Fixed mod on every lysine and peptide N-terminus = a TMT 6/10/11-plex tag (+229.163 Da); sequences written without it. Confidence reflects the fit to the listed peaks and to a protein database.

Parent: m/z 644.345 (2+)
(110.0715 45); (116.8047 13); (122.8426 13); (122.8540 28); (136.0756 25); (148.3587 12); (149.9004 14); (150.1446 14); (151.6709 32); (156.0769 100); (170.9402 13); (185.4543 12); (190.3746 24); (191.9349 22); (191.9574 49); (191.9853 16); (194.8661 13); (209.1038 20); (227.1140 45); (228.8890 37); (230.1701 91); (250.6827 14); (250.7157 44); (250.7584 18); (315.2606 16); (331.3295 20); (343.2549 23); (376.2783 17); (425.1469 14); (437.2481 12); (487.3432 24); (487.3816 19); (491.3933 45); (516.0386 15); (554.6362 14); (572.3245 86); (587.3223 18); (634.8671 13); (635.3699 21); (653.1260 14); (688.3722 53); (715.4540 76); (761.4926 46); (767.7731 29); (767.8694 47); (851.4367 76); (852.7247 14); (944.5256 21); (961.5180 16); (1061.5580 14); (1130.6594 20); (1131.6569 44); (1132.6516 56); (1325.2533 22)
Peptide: IEDTYPIAH
How sure: 0.99
PTMs: only the fixed ones
Theoretical neutral mass: 1286.6710 Da
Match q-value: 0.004
Source protein: Adenylate kinase (adk, A0A0D6U9Y2)
Location: 20-28
Organism: Lacticaseibacillus rhamnosus
Neutral mass: 1286.675 Da
Specificity: one end was not made by the enzyme
Order taken from the database: E2-D3, P6-I7
Annotated peaks: immonium H (110.0715); immonium Y (136.0756); y1 (156.0769); y2-H2O (209.1038); y2 (227.1140); cleaved tag (230.1701); a1 (315.2606); b1 (343.2549); y4 (437.2481); b3 (587.3223); b4 (688.3722); b5 (851.4367)

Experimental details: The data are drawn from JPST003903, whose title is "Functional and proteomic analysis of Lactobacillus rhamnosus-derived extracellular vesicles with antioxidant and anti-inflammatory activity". Biological source: Lacticaseibacillus rhamnosus. Recorded for this sample: strain: BS-Pro-8 (KCTC 15876BP); material: bacterial vesicles (extracellular vesicles and cell-derived vesicles, pooled); method: TMT 6-plex, nano-LC C18, Orbitrap Exploris 480; tmt channels: extracellular vesicles and cell-derived vesicles. Digestion enzyme: trypsin. Precursors were fragmented using HCD.